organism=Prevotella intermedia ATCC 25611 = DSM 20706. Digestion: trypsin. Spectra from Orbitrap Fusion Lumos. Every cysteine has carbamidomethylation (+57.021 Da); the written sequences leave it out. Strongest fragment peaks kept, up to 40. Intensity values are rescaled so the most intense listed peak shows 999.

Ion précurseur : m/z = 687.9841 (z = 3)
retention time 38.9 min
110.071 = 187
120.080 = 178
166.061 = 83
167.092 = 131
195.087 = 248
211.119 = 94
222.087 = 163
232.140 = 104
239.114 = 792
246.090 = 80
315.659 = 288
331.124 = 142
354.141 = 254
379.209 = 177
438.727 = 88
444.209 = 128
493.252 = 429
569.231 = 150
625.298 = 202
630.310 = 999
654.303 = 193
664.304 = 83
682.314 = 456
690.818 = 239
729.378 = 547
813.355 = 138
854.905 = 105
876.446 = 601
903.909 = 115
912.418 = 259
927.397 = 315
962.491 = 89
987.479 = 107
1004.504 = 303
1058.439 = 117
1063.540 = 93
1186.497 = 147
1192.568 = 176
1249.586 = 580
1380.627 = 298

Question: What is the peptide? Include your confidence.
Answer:
* THDTNLMGGMQFVHNFGR 99%

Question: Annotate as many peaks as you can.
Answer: 110.071 -> Imm-H; 120.080 -> Imm-F; 211.119 -> a(2); 232.140 -> y(2); 239.114 -> b(2); 246.090 -> int. MGG; 315.659 -> y(5)++; 331.124 -> int. DTN; 354.141 -> b(3); 379.209 -> y(3); 438.727 -> y(7)++; 444.209 -> int. DTNL; 493.252 -> y(4); 569.231 -> b(5); 625.298 -> y(11)++; 630.310 -> y(5); 654.303 -> y(17)+++; 664.304 -> b(6)-H2O; 682.314 -> b(6); 690.818 -> y(12)++; 729.378 -> y(6); 813.355 -> b(7); 854.905 -> y(15)++; 876.446 -> y(7); 903.909 -> y(16)-NH3++; 912.418 -> y(16)++; 927.397 -> b(9); 987.479 -> y(8)-NH3; 1004.504 -> y(8); 1058.439 -> b(10); 1186.497 -> b(11); 1192.568 -> y(10); 1249.586 -> y(11); 1380.627 -> y(12)